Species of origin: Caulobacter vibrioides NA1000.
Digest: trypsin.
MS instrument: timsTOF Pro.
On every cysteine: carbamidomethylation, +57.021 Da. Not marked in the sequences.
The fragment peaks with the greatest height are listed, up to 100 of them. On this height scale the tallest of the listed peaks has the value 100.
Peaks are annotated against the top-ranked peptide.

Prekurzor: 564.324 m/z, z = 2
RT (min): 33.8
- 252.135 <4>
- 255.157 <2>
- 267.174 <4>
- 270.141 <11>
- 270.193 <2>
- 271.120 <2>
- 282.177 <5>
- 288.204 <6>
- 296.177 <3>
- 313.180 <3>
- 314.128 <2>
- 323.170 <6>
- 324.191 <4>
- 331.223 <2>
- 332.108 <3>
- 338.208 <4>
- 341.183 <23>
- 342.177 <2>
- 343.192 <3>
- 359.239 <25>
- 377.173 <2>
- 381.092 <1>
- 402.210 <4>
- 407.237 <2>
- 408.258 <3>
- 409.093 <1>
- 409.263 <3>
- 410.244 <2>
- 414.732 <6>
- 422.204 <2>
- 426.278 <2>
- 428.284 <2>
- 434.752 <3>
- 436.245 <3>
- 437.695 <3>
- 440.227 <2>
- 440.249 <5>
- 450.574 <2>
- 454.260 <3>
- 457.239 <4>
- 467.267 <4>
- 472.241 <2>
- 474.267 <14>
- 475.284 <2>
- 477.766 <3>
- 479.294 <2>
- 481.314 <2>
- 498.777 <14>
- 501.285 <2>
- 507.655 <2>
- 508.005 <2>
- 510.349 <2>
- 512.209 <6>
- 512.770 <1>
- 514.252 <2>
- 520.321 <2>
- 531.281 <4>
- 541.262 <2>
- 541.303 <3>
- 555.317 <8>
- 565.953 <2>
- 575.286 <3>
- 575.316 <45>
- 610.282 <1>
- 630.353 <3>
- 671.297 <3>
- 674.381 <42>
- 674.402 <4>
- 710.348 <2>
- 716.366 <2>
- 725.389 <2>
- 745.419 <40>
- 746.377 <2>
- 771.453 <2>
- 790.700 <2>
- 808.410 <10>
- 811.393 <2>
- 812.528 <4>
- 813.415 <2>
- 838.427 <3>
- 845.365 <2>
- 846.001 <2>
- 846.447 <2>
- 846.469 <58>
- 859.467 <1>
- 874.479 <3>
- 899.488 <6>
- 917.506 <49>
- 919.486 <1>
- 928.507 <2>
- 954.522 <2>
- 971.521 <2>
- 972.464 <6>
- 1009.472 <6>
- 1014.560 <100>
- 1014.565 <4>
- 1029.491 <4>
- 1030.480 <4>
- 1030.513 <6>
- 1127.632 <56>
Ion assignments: 270.193 is y2-H2O, 282.177 is b3, 288.204 is y2, 341.183 is internal-PATA, 359.239 is y3, 414.732 is y8-H2O++, 440.249 is internal-PATAV, 454.260 is b5, 457.239 is y4-NH3, 474.267 is y4, 498.777 is y10-H2O++, 555.317 is precursor-H2O++, 575.316 is y5, 674.381 is y6, 745.419 is y7, 846.469 is y8, 899.488 is y9-H2O, 917.506 is y9, 1014.560 is y10
Candidates, best first: {"LPATAVTDALR": 0.99}
Elemental formula: C49H86N14O16
Monoisotopic mass: 1126.6346 Da
Backbone bonds with an ion: 9 of 10
Residues whose order the peaks leave open: L10-R11